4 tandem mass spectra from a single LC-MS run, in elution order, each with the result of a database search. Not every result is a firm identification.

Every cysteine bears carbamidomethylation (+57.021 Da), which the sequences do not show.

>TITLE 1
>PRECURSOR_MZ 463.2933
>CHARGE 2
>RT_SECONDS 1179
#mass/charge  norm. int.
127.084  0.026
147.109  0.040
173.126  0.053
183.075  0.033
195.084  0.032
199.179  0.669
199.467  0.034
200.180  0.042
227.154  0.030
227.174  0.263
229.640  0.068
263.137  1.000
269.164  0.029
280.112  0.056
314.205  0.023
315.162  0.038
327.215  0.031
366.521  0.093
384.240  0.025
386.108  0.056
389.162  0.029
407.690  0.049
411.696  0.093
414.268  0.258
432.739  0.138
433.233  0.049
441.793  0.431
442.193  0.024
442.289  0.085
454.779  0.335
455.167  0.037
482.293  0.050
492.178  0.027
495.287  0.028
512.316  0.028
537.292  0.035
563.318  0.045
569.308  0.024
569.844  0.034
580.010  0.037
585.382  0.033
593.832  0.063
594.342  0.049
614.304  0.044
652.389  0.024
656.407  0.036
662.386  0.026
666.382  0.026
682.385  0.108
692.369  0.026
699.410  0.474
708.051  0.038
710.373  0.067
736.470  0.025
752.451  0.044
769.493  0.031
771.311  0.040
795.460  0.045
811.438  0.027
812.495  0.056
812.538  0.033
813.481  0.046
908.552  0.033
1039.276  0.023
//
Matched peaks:
414.268  y4
699.410  y6
812.495  y7
227.174  b2
512.316  b4
666.382  b6
682.385  y6-17
795.460  y7-17
495.287  b4-17
199.179  a2
454.779  precursor-17(2+)
Possible sequences:
* ILNK[Carbamyl]PGLK | 60%
* LLNK[Carbamyl]PGLK | 30%
I/L variants: identical fragment masses.
Neutral mass: 924.572 Da

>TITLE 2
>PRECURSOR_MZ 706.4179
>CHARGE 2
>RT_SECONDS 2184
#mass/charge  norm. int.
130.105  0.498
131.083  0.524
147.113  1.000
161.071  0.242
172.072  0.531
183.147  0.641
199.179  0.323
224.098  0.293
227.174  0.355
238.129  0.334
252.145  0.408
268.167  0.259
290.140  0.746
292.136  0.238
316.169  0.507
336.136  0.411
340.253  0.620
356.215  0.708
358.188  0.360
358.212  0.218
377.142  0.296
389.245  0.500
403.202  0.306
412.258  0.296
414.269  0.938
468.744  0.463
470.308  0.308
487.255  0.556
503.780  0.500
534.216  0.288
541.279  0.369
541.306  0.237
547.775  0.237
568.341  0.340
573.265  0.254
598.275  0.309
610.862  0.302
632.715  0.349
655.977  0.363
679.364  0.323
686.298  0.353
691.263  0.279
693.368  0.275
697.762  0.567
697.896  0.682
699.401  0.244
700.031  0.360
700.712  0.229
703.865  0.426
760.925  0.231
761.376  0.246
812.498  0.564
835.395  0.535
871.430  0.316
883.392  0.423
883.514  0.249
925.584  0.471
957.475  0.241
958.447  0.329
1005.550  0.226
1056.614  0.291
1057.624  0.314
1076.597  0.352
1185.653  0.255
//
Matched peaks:
147.113  y1
414.269  y4
699.401  y6
812.498  y7
925.584  y8
1056.614  y9
1185.653  y10
227.174  b2
356.215  b3
487.255  b4
568.341  y5-17
199.179  a2
697.896  precursor-17(2+)
358.212  int. MIL
1057.624  y9 iso1
Possible sequences:
* LLEMILNK[Carbamyl]PGLK | 90%
Modified residues: carbamylation on K8; Calculated monoisotopic mass: 1410.8269 Da; Precursor mass error: -4.0 ppm; Neutral mass: 1410.821 Da

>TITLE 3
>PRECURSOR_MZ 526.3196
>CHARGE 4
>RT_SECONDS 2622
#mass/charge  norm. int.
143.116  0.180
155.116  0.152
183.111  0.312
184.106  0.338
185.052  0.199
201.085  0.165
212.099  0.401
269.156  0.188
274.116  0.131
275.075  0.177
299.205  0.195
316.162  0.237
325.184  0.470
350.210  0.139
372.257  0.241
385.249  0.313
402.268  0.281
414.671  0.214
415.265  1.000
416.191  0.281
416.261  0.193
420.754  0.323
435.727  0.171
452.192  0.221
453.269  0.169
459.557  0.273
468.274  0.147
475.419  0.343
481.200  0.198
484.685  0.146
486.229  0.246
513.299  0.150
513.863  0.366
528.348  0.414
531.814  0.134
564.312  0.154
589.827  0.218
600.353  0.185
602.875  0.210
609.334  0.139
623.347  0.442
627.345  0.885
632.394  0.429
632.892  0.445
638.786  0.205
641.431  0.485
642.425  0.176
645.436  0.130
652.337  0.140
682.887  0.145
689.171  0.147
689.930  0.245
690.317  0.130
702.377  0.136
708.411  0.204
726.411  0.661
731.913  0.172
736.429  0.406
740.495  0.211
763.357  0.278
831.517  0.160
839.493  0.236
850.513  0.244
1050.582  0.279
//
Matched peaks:
415.265  y3
528.348  y4
641.431  y5
740.495  y6
632.394  y11(2+)
385.249  b4
513.299  b5
627.345  b7
726.411  b8
839.493  b9
1050.582  b11
183.111  b2-18
609.334  b7-18
708.411  b8-18
325.184  int. LPN
623.347  int. PNIQAV
632.892  y11(2+) iso1
Possible sequences:
* VTIAQGGVLPNIQAVLLPK[Carbamyl]K | 70%
* VTIAQGGVLPNIQAVLLPKK[Carbamyl] | 20%
The doubt is over which residue is modified.
Neutral mass: 2101.249 Da

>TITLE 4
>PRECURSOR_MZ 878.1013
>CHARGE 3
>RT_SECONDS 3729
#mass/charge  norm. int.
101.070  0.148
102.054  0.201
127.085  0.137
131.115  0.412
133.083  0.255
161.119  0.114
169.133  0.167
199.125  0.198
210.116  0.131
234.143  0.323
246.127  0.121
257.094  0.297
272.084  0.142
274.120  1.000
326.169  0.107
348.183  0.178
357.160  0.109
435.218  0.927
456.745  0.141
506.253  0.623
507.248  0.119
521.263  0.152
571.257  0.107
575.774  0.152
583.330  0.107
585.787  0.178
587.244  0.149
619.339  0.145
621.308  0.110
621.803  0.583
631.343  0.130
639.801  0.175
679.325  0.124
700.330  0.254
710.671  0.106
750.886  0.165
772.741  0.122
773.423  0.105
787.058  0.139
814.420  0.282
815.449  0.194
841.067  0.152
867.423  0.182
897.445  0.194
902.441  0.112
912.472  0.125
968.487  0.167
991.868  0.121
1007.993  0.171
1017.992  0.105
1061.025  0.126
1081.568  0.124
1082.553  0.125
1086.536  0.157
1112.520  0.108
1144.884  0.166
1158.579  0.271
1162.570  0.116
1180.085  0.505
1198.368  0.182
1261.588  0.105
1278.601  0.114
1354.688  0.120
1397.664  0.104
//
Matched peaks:
234.143  y2
348.183  y3
435.218  y4
506.253  y5
619.339  y6
575.774  y10(2+)
1278.601  y11
639.801  y11(2+)
1180.085  y21(2+)
787.058  y21(3+)
274.120  b2
700.330  b6
912.472  b8
1354.688  b12
773.423  y7-17
902.441  y8-17
1261.588  y11-17
246.127  a2
326.169  int. PVE
101.070  imm. Q
102.054  imm. E
Possible sequences:
* ICPVETLVEEAIQCAEK[Carbamyl]IASNSK | 40%
Neutral mass: 2631.282 Da

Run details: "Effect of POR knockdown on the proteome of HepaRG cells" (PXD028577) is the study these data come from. The analysed material came from Homo sapiens. Experimental condition: strain: HepaRG; material: differentiated HepaRG cells; genotype: vector control. Cleavage enzyme: trypsin. Instrument = 6550 iFunnel Q-TOF LC/MS.